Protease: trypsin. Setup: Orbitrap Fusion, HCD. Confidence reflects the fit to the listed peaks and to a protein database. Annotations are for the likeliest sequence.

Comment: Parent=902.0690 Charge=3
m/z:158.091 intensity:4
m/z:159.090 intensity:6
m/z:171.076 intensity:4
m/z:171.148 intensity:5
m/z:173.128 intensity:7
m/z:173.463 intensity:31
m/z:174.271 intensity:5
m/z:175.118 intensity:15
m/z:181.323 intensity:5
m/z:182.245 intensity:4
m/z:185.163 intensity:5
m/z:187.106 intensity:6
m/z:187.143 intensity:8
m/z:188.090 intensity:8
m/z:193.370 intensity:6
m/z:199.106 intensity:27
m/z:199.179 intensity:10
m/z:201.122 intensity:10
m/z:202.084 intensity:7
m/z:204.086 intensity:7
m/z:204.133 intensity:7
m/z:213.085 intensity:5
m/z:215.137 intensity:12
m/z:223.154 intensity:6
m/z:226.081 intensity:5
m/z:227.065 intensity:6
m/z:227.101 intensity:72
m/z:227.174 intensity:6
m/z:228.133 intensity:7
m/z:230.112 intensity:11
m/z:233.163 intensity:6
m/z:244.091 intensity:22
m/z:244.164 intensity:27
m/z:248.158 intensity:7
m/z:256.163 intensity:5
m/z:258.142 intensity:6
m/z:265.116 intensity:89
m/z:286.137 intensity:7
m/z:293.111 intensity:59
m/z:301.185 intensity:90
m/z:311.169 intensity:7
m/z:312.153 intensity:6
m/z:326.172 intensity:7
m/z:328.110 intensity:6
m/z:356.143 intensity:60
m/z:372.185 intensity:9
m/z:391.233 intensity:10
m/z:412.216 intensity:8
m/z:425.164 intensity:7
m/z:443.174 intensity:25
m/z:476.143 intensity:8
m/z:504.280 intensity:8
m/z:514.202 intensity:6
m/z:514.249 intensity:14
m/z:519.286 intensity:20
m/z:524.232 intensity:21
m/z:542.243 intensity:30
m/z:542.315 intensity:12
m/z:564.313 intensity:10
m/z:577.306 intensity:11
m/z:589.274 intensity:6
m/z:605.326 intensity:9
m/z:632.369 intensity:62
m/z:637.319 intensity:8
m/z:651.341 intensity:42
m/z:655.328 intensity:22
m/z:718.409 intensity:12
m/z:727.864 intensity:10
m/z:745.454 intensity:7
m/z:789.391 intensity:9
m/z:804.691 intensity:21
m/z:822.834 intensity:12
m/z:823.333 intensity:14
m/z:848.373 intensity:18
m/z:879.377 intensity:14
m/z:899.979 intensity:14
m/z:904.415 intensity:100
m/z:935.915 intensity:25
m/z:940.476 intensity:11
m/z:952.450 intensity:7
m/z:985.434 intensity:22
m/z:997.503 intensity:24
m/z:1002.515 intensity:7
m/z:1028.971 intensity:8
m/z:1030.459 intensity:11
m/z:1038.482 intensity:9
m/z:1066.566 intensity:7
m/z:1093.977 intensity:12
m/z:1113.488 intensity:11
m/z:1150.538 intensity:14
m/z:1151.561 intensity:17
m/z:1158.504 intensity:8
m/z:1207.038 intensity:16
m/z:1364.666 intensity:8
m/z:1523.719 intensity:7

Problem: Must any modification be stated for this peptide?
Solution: Yes, namely carbamidomethylation on C12, carbamidomethylation on C16 and carbamidomethylation on C18.

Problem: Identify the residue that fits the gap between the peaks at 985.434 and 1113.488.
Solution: A gap of 128.054 fits glutamine (Q), residue mass 128.059.

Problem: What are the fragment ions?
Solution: y(2) 204.133, y(3) 301.185, y(5) 589.274, y(7) 848.373, y(8) 985.434, y(9) 1113.488, y(13)^2 822.834, y(14)^2 879.377, y(15)^2 935.915, y(17)^2 1028.971, y(20)^3 804.691, b(2) 293.111, y(2)-NH3 187.106, y(4)-NH3 412.216, a(2) 265.116, int EPE 356.143, int PEES 443.174, int PEESV 542.243, int PEESVL 655.328, y(13)^2 13C 823.333

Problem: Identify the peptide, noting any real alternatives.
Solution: YEPEESVLIENC(cam)QQHC(cam)VC(cam)QPGK, probability 0.99